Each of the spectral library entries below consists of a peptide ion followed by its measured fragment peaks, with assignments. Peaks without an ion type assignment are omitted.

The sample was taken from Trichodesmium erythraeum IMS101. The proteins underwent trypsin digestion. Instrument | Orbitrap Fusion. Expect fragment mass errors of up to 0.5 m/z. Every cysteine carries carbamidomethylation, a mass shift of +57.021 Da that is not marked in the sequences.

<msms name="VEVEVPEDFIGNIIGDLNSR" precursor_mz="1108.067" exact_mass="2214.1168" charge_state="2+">
<mz>175.1 201.0 211.1 229.1 262.1 310.1 328.1 358.1 376.1 429.2 439.2 457.2 458.2 489.2 490.2 528.2 556.2 661.3 662.3 756.3 774.3 830.4 887.4 888.5 1001.5 1002.5 1041.5 1058.5 1171.5 1172.6 1318.7 1319.7 1433.5 1642.7 1659.8</mz>
<intensity>0.07 0.20 0.07 1.00 0.09 0.06 0.48 0.33 0.07 0.18 0.08 0.51 0.09 0.60 0.15 0.09 0.10 0.34 0.18 0.06 0.30 0.07 0.10 0.04 0.09 0.06 0.05 0.48 0.20 0.14 0.26 0.19 0.09 0.06 0.64</intensity>
<label>"y1" "a2" "b2-H2O" "b2" "y2" "b3-H2O" "b3" "y3-H2O" "y3" "a4" "b4-H2O" "b4" "b4+i" "y4" "y4+i" "a5" "b5" "y6" "y6+i" "y7-H2O" "y7" "y15²⁺" "y8" "y8+i" "y9" "y9+i" "y10-NH3" "y10" "y11" "y11+i" "y12" "y12+i" "y13" "y15-NH3" "y15"</label>
</msms>
P(correct): 0.99

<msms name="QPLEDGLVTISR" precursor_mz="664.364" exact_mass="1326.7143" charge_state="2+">
<mz>175.1 208.1 209.1 226.1 375.1 458.2 476.2 565.2 575.3 600.3 655.3 745.4 746.4 860.4 861.4 989.5 1102.6 1103.5</mz>
<intensity>0.21 0.16 0.21 0.15 0.17 0.20 0.39 0.16 0.27 0.15 1.00 0.79 0.35 0.61 0.13 0.34 0.44 0.17</intensity>
<label>"y1" "b2-H2O" "b2-NH3" "b2" "y3" "y4-H2O" "y4" "b5-H2O" "y5" "y11²⁺" "p-H2O²⁺" "y7" "y7+i" "y8" "y8+i" "y9" "y10" "y10+i"</label>
</msms>
P(correct): 0.99

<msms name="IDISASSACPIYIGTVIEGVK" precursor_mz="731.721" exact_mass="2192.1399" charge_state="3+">
<mz>136.1 201.1 303.2 342.1 411.2 429.2 432.2 500.2 545.2 644.4 656.3 727.3 745.4 784.4 802.4 803.5 804.1 887.3 915.5 916.4 1078.5 1079.6</mz>
<intensity>0.50 0.13 0.19 0.11 0.11 0.14 0.26 0.11 0.31 0.13 0.27 0.15 0.27 0.13 1.00 0.33 0.13 0.14 0.58 0.22 0.46 0.28</intensity>
<label>"imm Y" "a2" "y3" "b3" "b4-H2O" "b4" "y4" "b5" "y5" "y6" "b7-H2O" "b8-H2O or y7-H2O" "y7 or b8" "y8-H2O" "y8" "y8+i" "y15²⁺" "b9-H2O" "y9" "y9+i" "y10" "y10+i"</label>
</msms>
P(correct): 0.99

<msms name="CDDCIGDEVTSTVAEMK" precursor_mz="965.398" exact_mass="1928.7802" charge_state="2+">
<mz>133.1 276.0 278.2 373.1 389.2 391.1 392.0 407.1 478.2 479.1 551.1 577.3 578.3 636.2 678.3 765.3 766.3 866.4 867.4 885.3 1076.5 1094.5 1209.5 1266.5 1267.5</mz>
<intensity>0.22 0.77 0.40 0.25 0.15 1.00 0.32 0.13 0.51 0.17 0.62 0.37 0.11 0.19 0.16 0.35 0.21 0.44 0.29 0.18 0.12 0.12 0.16 0.62 0.36</intensity>
<label>"a1" "b2" "y2" "b3-H2O" "y3-H2O" "b3" "b3+i" "y3" "y4" "y4+i" "b4" "y5" "y5+i" "a5" "y6" "y7" "y7+i" "y8" "y8+i" "y16²⁺" "y10-H2O" "y10" "y11" "y12" "y12+i"</label>
</msms>
P(correct): 0.99